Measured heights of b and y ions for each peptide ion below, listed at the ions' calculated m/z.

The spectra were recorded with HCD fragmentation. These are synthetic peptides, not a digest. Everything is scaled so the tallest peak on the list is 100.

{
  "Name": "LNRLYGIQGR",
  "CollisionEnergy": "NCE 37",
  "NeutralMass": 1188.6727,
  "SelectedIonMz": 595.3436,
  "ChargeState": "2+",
  "peak_list": [[175.119, 76.0, "y(1)+"], [228.134, 34.0, "b(2)+"], [232.140, 15.0, "y(2)+"], [360.199, 22.0, "y(3)+"], [384.235, 41.0, "b(3)+"], [481.780, 23.0, "y(8)++"], [497.319, 11.0, "b(4)+"], [530.305, 79.0, "y(5)+"], [538.802, 25.0, "y(9)++"], [660.383, 9.0, "b(5)+"], [693.368, 100.0, "y(6)+"], [717.404, 47.0, "b(6)+"], [806.452, 82.0, "y(7)+"], [830.488, 38.0, "b(7)+"], [958.547, 23.0, "b(8)+"], [1015.568, 10.0, "b(9)+"]]
}

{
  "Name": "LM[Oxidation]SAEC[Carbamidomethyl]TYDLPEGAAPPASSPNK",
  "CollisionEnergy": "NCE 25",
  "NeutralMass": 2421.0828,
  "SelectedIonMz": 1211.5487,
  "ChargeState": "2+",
  "peak_list": [[261.127, 1.0, "b(2)+"], [358.208, 10.0, "y(3)+"], [419.196, 2.0, "b(4)+"], [445.241, 7.0, "y(4)+"], [532.273, 8.0, "y(5)+"], [548.238, 4.0, "b(5)+"], [700.362, 3.0, "y(7)+"], [708.269, 2.0, "b(6)+"], [797.415, 89.0, "y(8)+"], [809.317, 2.0, "b(7)+"], [868.452, 19.0, "y(9)+"], [939.489, 1.0, "y(10)+"], [972.380, 5.0, "b(8)+"], [996.511, 12.0, "y(11)+"], [1087.407, 17.0, "b(9)+"], [1125.553, 1.0, "y(12)+"], [1200.491, 34.0, "b(10)+"], [1222.606, 100.0, "y(13)+"], [1335.690, 16.0, "y(14)+"], [1426.587, 4.0, "b(12)+"], [1450.717, 16.0, "y(15)+"], [1554.645, 7.0, "b(14)+"], [1613.781, 8.0, "y(16)+"], [1625.682, 25.0, "b(15)+"], [1714.828, 6.0, "y(17)+"], [1874.859, 2.0, "y(18)+"], [1890.825, 2.0, "b(18)+"]]
}

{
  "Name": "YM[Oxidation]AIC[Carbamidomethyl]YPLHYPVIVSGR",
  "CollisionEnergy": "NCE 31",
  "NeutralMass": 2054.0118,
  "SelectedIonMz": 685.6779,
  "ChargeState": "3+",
  "peak_list": [[175.119, 4.0, "y(1)+"], [232.140, 1.0, "y(2)+"], [311.106, 32.0, "b(2)+"], [319.172, 5.0, "y(3)+"], [364.227, 5.0, "y(7)++"], [382.143, 25.0, "b(3)+"], [418.241, 6.0, "y(4)+"], [514.288, 14.0, "y(9)++"], [531.325, 8.0, "y(5)+"], [583.262, 4.0, "b(9)++"], [619.356, 32.0, "y(11)++"], [630.393, 3.0, "y(6)+"], [700.888, 15.0, "y(12)++"], [727.446, 100.0, "y(7)+"], [780.903, 31.0, "y(13)++"], [818.321, 2.0, "b(6)+"], [837.445, 23.0, "y(14)++"], [872.964, 70.0, "y(15)++"], [890.509, 44.0, "y(8)+"], [946.482, 7.0, "y(16)++"], [1027.568, 18.0, "y(9)+"], [1140.652, 2.0, "y(10)+"], [1237.705, 30.0, "y(11)+"], [1400.769, 2.0, "y(12)+"]]
}

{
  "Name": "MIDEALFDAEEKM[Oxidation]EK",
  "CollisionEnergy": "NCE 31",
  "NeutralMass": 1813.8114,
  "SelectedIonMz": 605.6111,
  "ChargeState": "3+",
  "peak_list": [[147.113, 16.0, "y(1)+"], [245.132, 29.0, "b(2)+"], [276.155, 4.0, "y(2)+"], [340.668, 1.0, "y(5)++"], [360.159, 11.0, "b(3)+"], [423.191, 11.0, "y(3)+"], [440.708, 9.0, "y(7)++"], [489.201, 2.0, "b(4)+"], [498.221, 8.0, "y(8)++"], [551.286, 12.0, "y(4)+"], [560.238, 2.0, "b(5)+"], [571.755, 28.0, "y(9)++"], [628.297, 24.0, "y(10)++"], [663.816, 31.0, "y(11)++"], [673.323, 2.0, "b(6)+"], [680.328, 12.0, "y(5)+"], [728.337, 21.0, "y(12)++"], [785.851, 100.0, "y(13)++"], [809.371, 12.0, "y(6)+"], [842.393, 23.0, "y(14)++"], [880.408, 19.0, "y(7)+"], [995.435, 32.0, "y(8)+"], [1142.503, 40.0, "y(9)+"], [1255.588, 9.0, "y(10)+"], [1326.625, 3.0, "y(11)+"]]
}

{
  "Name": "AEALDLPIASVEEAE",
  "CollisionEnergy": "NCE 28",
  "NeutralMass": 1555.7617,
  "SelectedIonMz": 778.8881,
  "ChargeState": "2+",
  "peak_list": [[148.060, 71.0, "y(1)+"], [201.087, 49.0, "b(2)+"], [219.098, 76.0, "y(2)+"], [272.124, 62.0, "b(3)+"], [348.140, 17.0, "y(3)+"], [385.208, 23.0, "b(4)+"], [477.183, 16.0, "y(4)+"], [500.235, 85.0, "b(5)+"], [576.251, 10.0, "y(5)+"], [613.319, 80.0, "b(6)+"], [663.283, 17.0, "y(6)+"], [710.372, 19.0, "b(7)+"], [734.320, 17.0, "y(7)+"], [823.456, 16.0, "b(8)+"], [847.404, 2.0, "y(8)+"], [894.493, 22.0, "b(9)+"], [944.457, 100.0, "y(9)+"], [981.525, 14.0, "b(10)+"], [1057.541, 11.0, "y(10)+"], [1080.594, 4.0, "b(11)+"], [1209.636, 10.0, "b(12)+"], [1338.679, 6.0, "b(13)+"]]
}

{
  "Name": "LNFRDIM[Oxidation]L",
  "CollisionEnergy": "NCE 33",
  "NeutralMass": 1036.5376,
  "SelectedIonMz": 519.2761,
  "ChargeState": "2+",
  "peak_list": [[132.102, 65.0, "y(1)+"], [228.134, 34.0, "b(2)+"], [279.137, 30.0, "y(2)+"], [323.669, 14.0, "b(5)++"], [380.211, 6.0, "b(6)++"], [646.331, 100.0, "b(5)+"], [663.349, 18.0, "y(5)+"], [759.415, 87.0, "b(6)+"], [810.418, 54.0, "y(6)+"], [906.450, 44.0, "b(7)+"], [924.461, 73.0, "y(7)+"]]
}

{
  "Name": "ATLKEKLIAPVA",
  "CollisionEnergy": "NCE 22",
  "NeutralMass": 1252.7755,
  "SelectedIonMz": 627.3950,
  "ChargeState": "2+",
  "peak_list": [[173.092, 4.0, "b(2)+"], [189.123, 2.0, "y(2)+"], [286.176, 92.0, "y(3)+"], [357.213, 40.0, "y(4)+"], [414.271, 3.0, "b(4)+"], [470.297, 3.0, "y(5)+"], [484.811, 9.0, "y(9)++"], [533.337, 20.0, "b(10)++"], [541.353, 13.0, "y(10)++"], [543.314, 3.0, "b(5)+"], [582.871, 100.0, "b(11)++"], [583.381, 51.0, "y(6)+"], [591.876, 6.0, "y(11)++"], [671.409, 5.0, "b(6)+"], [711.476, 3.0, "y(7)+"], [784.493, 5.0, "b(7)+"], [840.519, 8.0, "y(8)+"], [897.577, 32.0, "b(8)+"], [968.614, 72.0, "y(9)+"], [1081.698, 2.0, "y(10)+"]]
}

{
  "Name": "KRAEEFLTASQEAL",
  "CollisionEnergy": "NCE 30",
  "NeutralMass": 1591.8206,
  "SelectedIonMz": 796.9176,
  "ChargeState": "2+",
  "peak_list": [[132.102, 23.0, "y(1)+"], [203.139, 25.0, "y(2)+"], [285.203, 4.0, "b(2)+"], [332.182, 9.0, "y(3)+"], [356.240, 3.0, "b(3)+"], [437.743, 5.0, "b(7)++"], [460.240, 8.0, "y(4)+"], [485.283, 9.0, "b(4)+"], [488.267, 11.0, "b(8)++"], [523.785, 23.0, "b(9)++"], [547.272, 5.0, "y(5)+"], [567.301, 20.0, "b(10)++"], [614.326, 20.0, "b(5)+"], [618.309, 3.0, "y(6)+"], [631.330, 41.0, "b(11)++"], [695.852, 100.0, "b(12)++"], [719.357, 4.0, "y(7)+"], [731.370, 54.0, "b(13)++"], [761.394, 21.0, "b(6)+"], [832.441, 4.0, "y(8)+"], [874.478, 47.0, "b(7)+"], [975.526, 24.0, "b(8)+"], [1046.563, 44.0, "b(9)+"], [1133.595, 22.0, "b(10)+"], [1261.654, 15.0, "b(11)+"], [1390.696, 5.0, "b(12)+"]]
}

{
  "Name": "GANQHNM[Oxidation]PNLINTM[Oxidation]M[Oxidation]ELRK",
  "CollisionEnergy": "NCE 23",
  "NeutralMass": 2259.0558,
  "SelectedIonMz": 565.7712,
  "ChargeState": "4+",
  "peak_list": [[129.066, 19.4, "b(2)+"], [243.109, 5.6, "b(3)+"], [371.167, 2.8, "b(4)+"], [385.156, 33.3, "b(7)++"], [490.704, 19.4, "b(9)++"], [497.927, 36.1, "y(12)+++"], [527.755, 30.6, "y(8)++"], [546.939, 5.6, "y(13)+++"], [547.246, 22.2, "b(10)++"], [584.297, 52.8, "y(9)++"], [603.788, 2.8, "b(11)++"], [622.269, 5.6, "b(6)+"], [630.639, 13.9, "y(15)+++"], [640.839, 44.4, "y(10)++"], [673.325, 11.1, "y(16)+++"], [697.860, 11.1, "y(11)++"], [705.324, 2.8, "b(18)+++"], [711.333, 100.0, "b(13)++"], [746.387, 63.9, "y(12)++"], [769.305, 19.4, "b(7)+"]]
}

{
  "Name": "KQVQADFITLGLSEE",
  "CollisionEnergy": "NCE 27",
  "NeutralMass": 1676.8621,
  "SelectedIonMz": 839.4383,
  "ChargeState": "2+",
  "peak_list": [[148.060, 27.0, "y(1)+"], [257.161, 4.0, "b(2)+"], [277.103, 32.0, "y(2)+"], [356.229, 13.0, "b(3)+"], [364.135, 79.0, "y(3)+"], [465.756, 4.0, "b(8)++"], [477.219, 15.0, "y(4)+"], [484.288, 9.0, "b(4)+"], [516.280, 20.0, "b(9)++"], [534.241, 41.0, "y(5)+"], [555.325, 14.0, "b(5)+"], [572.822, 10.0, "b(10)++"], [601.332, 100.0, "b(11)++"], [647.325, 33.0, "y(6)+"], [657.874, 12.0, "b(12)++"], [670.352, 21.0, "b(6)+"], [701.390, 25.0, "b(13)++"], [748.372, 35.0, "y(7)+"], [765.912, 6.0, "b(14)++"], [817.420, 26.0, "b(7)+"], [861.456, 6.0, "y(8)+"], [930.504, 82.0, "b(8)+"], [1031.552, 49.0, "b(9)+"], [1144.636, 60.0, "b(10)+"], [1201.658, 53.0, "b(11)+"], [1314.742, 40.0, "b(12)+"], [1401.774, 9.0, "b(13)+"]]
}